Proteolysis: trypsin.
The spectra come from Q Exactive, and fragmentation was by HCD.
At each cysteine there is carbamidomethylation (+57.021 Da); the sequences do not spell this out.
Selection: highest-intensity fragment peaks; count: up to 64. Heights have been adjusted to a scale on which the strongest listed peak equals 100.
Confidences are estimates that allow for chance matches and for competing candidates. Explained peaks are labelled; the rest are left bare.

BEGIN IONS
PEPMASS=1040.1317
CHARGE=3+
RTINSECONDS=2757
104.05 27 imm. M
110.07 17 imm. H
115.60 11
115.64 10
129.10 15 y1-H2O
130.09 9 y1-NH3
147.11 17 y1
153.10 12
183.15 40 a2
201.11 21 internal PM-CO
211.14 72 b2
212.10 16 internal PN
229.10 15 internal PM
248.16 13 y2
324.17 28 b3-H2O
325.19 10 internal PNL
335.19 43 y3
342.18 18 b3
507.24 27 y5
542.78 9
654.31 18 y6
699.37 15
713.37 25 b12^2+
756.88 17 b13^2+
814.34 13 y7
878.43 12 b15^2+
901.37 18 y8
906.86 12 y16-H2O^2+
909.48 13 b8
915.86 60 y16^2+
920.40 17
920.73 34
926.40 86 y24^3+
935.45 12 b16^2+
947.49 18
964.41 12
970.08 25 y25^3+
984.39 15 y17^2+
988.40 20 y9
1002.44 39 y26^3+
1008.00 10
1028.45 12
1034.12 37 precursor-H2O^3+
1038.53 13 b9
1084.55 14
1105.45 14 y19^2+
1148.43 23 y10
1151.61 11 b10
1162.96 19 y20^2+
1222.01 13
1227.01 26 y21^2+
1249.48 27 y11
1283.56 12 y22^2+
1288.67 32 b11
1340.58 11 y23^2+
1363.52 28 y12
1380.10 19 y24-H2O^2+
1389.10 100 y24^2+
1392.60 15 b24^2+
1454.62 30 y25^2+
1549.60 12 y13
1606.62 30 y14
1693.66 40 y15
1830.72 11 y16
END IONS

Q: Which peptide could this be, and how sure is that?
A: {"LPMPNLKDELHHSGWNTCSSCFGDSTK": 0.99}